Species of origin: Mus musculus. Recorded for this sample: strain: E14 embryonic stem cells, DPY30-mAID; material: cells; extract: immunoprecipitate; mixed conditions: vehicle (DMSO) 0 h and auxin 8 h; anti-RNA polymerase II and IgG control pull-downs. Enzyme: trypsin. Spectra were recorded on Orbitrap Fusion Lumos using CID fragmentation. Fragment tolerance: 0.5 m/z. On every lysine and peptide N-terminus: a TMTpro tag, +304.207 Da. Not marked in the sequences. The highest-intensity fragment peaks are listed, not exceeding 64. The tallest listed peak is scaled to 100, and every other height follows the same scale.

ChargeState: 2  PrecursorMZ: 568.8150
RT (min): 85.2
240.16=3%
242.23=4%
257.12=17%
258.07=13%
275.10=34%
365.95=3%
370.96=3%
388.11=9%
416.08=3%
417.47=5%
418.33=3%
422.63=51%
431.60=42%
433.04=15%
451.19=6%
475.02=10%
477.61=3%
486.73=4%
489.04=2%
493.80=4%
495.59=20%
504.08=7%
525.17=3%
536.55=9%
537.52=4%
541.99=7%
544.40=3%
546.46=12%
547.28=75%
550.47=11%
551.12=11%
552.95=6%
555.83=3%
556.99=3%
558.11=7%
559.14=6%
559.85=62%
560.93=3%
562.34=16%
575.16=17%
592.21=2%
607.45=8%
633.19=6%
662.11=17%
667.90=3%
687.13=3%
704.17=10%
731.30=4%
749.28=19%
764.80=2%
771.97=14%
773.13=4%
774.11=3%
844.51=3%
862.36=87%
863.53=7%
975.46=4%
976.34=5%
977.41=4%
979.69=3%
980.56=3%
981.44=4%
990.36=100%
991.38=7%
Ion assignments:
y2 275.10
y3-NH3 370.96
y3 388.11
b1 433.04
y4 475.02
b2 504.08
a3 547.28
b3-NH3 558.11
precursor-H2O 2+ 559.85
y5 562.34
b3 575.16
y6 633.19
b4 662.11
y7-NH3 687.13
y7 704.17
b5-H2O 731.30
b5 749.28
b6 862.36
b6 iso1 863.53
b7 990.36
b7 iso1 991.38
Leading candidate: QAASSLQQ
Confidence: 99%
Elemental formula: C41[13C]7H82N12[15N]2O17
Precursor mass error: -0.3 ppm
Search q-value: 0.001
From protein: Stress-70 protein, mitochondrial (Hspa9, P38647)
Taxon: Mus musculus
Cleavage: one end was not made by the enzyme
Order not fixed by the main ion series: none